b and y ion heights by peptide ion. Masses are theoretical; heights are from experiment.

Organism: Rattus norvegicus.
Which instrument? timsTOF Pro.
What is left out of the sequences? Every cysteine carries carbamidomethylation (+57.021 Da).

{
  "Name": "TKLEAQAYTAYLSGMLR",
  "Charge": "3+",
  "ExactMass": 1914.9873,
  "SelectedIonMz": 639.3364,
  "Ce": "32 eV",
  "ms2": [[288.203,58,"y2"],[419.243,81,"y3"],[476.265,52,"y4"],[503.764,92,"b9++"],[563.297,100,"y5"],[587.800,61,"y10++"],[671.372,75,"b6"],[676.381,39,"y6"],[742.409,70,"b7"],[839.444,44,"y7"],[905.473,70,"b8"],[910.482,62,"y8"],[1006.520,39,"b9"],[1011.529,11,"y9"],[1077.557,9,"b10"],[1240.621,38,"b11"]]
}

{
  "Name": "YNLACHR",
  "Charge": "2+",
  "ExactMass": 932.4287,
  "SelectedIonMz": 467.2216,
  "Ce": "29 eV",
  "ms2": [[278.114,58,"b2"],[312.178,48,"y2"],[391.198,58,"b3"],[472.209,44,"y3"],[543.246,88,"y4"],[622.265,15,"b5"],[656.330,100,"y5"],[770.373,70,"y6"]]
}

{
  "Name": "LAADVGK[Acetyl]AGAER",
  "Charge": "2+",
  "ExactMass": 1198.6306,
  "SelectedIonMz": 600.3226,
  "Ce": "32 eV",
  "ms2": [[256.166,22,"b3"],[304.162,22,"y2"],[371.193,37,"b4"],[375.199,14,"y3"],[432.220,32,"y4"],[470.261,22,"b5"],[503.257,33,"y5"],[527.282,18,"b6"],[673.363,58,"y6"],[697.388,4,"b7"],[730.384,100,"y7"],[768.425,20,"b8"],[829.453,28,"y8"],[944.480,52,"y9"],[1015.517,42,"y10"],[1086.554,8,"y11"]]
}

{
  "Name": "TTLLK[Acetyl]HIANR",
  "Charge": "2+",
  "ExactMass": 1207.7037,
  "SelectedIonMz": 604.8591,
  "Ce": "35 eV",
  "ms2": [[203.103,17,"b2"],[289.162,38,"y2"],[360.199,32,"y3"],[429.271,29,"b4"],[473.283,52,"y4"],[599.376,44,"b5"],[610.342,100,"y5"],[736.435,24,"b6"],[780.448,46,"y6"],[893.532,33,"y7"],[1006.616,41,"y8"]]
}

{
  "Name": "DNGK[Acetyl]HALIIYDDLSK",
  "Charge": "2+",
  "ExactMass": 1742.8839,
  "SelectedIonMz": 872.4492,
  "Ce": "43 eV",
  "ms2": [[230.077,45,"b2"],[234.145,45,"y2"],[287.099,23,"b3"],[347.229,38,"y3"],[457.204,65,"b4"],[462.256,62,"y4"],[577.283,42,"y5"],[594.263,75,"b5"],[665.300,65,"b6"],[740.346,46,"y6"],[778.384,100,"b7"],[853.430,47,"y7"],[891.468,62,"b8"],[966.514,59,"y8"],[1004.552,62,"b9"],[1079.598,33,"y9"],[1150.635,46,"y10"],[1167.616,48,"b10"],[1282.643,28,"b11"],[1287.694,31,"y11"],[1397.670,28,"b12"]]
}

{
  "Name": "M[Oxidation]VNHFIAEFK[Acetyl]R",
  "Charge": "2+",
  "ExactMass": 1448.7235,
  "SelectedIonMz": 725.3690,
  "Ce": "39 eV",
  "ms2": [[361.154,24,"b3"],[492.293,36,"y3"],[498.213,24,"b4"],[621.336,64,"y4"],[645.281,26,"b5"],[692.373,50,"y5"],[758.365,27,"b6"],[805.457,70,"y6"],[829.403,16,"b7"],[952.525,100,"y7"],[958.445,19,"b8"],[1089.584,43,"y8"],[1105.514,18,"b9"],[1203.627,16,"y9"],[1275.619,21,"b10"]]
}

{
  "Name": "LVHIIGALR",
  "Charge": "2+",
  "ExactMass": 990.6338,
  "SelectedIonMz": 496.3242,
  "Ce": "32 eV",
  "ms2": [[350.219,37,"b3"],[359.240,11,"y3"],[416.262,44,"y4"],[463.303,8,"b4"],[529.346,79,"y5"],[576.387,14,"b5"],[633.408,11,"b6"],[642.430,100,"y6"],[779.489,21,"y7"],[878.557,8,"y8"]]
}

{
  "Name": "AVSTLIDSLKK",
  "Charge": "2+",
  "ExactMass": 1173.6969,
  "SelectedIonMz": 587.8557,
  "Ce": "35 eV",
  "ms2": [[472.277,25,"b5"],[475.324,42,"y4"],[590.351,52,"y5"],[703.435,100,"y6"],[787.420,39,"b8"],[816.519,27,"y7"],[917.567,22,"y8"],[1004.599,61,"y9"],[1103.667,16,"y10"]]
}

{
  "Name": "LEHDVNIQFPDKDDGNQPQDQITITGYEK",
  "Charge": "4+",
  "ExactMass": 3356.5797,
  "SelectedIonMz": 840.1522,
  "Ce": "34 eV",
  "ms2": [[406.213,54,"y7++"],[439.219,41,"y3"],[475.241,48,"b8++"],[495.220,26,"b4"],[496.240,46,"y4"],[548.775,29,"b9++"],[584.298,58,"y10++"],[594.288,58,"b5"],[597.288,11,"y5"],[597.301,29,"b10++"],[696.854,100,"y12++"],[708.331,29,"b6"],[710.372,55,"y6"],[760.883,54,"y13++"],[776.376,41,"b13++"],[811.420,70,"y7"],[821.415,40,"b7"],[919.421,43,"b16++"],[924.504,70,"y8"],[949.474,6,"b8"],[983.451,50,"b17++"],[1096.006,28,"b19++"],[1096.542,21,"b9"],[1131.530,49,"y20++"],[1153.520,28,"b20++"],[1167.589,46,"y10"],[1217.549,21,"b21++"],[1269.093,31,"y22++"],[1295.648,35,"y11"],[1392.701,28,"y12"]]
}

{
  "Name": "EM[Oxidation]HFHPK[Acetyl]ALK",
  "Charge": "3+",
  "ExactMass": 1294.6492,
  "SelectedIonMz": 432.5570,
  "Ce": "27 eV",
  "ms2": [[260.197,18,"y2"],[299.700,20,"y5++"],[331.234,23,"y3"],[414.144,15,"b3"],[441.763,23,"y7++"],[483.219,33,"b7++"],[501.340,28,"y4"],[510.293,42,"y8++"],[518.737,39,"b8++"],[561.213,16,"b4"],[575.279,20,"b9++"],[598.392,100,"y5"],[698.271,18,"b5"],[735.451,14,"y6"],[795.324,23,"b6"],[882.520,12,"y7"],[965.430,19,"b7"],[1036.467,16,"b8"]]
}

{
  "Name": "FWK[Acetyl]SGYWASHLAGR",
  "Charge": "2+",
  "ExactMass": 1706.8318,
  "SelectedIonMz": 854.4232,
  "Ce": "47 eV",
  "ms2": [[232.140,38,"y2"],[303.178,90,"y3"],[334.155,49,"b2"],[416.262,66,"y4"],[504.261,77,"b3"],[553.320,47,"y5"],[591.293,40,"b4"],[640.353,100,"y6"],[648.314,42,"b5"],[711.390,94,"y7"],[811.377,18,"b6"],[897.469,73,"y8"],[997.457,22,"b7"],[1060.532,34,"y9"],[1068.494,15,"b8"],[1117.554,49,"y10"],[1204.586,59,"y11"],[1292.585,12,"b10"],[1374.691,33,"y12"],[1405.669,13,"b11"],[1476.706,27,"b12"]]
}